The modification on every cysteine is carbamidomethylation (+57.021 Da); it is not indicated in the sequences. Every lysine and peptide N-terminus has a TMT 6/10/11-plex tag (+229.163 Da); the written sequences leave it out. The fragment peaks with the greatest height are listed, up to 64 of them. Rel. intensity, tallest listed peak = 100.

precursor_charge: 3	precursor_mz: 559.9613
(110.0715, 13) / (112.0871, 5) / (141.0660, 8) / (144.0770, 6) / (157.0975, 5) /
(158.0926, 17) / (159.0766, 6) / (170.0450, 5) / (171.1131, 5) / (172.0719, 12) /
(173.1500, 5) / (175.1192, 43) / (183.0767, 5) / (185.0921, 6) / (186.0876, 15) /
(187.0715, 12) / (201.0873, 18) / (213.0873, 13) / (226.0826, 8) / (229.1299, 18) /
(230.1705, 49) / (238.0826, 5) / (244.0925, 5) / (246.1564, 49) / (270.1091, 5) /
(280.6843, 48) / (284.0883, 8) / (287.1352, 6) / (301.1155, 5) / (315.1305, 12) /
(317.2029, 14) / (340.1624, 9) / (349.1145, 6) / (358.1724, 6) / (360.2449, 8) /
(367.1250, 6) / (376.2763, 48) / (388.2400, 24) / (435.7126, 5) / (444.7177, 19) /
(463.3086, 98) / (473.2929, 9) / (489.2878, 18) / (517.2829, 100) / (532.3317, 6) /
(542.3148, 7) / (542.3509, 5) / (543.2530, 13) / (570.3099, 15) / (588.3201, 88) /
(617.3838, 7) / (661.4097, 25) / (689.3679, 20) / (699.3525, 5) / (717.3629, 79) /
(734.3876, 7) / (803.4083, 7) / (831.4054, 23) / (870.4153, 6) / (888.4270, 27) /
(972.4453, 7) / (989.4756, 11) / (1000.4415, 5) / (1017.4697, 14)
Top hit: SAEAENGETPSK
Estimated confidence: 99%
Calculated monoisotopic mass: 1676.8623 Da | Matched intensity: 72% | Bond coverage: 11 of 11 | Source protein: Replication factor C subunit 1 (Gnf1, P35600) | Position in protein: 18-29 | Stretches of unproven order: none
Marked peaks:
int NG-CO	144.0770
int PS-CO	157.0975
int GE-CO	159.0766
int NG	172.0719
int AE-H2O	183.0767
int PS	185.0921
int GE	187.0715
int AE	201.0873
int EN-H2O	226.0826
whole tag	230.1705
int EN	244.0925
y3^2	280.6843
int ENG	301.1155
int AEN	315.1305
b1	317.2029
a2	360.2449
y1	376.2763
b2	388.2400
y2	463.3086
a3	489.2878
b3	517.2829
y3-H2O	542.3509
b4-H2O	570.3099
b4	588.3201
y4	661.4097
a5	689.3679
b5-H2O	699.3525
b5	717.3629
a6	803.4083
b6	831.4054
b7-H2O	870.4153
b7	888.4270
a8	989.4756
b8-NH3	1000.4415
b8	1017.4697

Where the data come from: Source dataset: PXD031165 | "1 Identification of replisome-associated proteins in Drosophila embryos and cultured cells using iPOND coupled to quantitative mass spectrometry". The sample was obtained from Drosophila melanogaster. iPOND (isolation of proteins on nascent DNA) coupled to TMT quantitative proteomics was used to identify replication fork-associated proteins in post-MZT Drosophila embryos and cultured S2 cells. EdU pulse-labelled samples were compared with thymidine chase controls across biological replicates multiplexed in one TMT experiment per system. Sample details: extract: iPOND streptavidin pull-down of EdU-labelled nascent chromatin; multiplexed conditions: EdU pulse and thymidine chase replicates. The enzyme used for digestion was trypsin. Fragmented by HCD.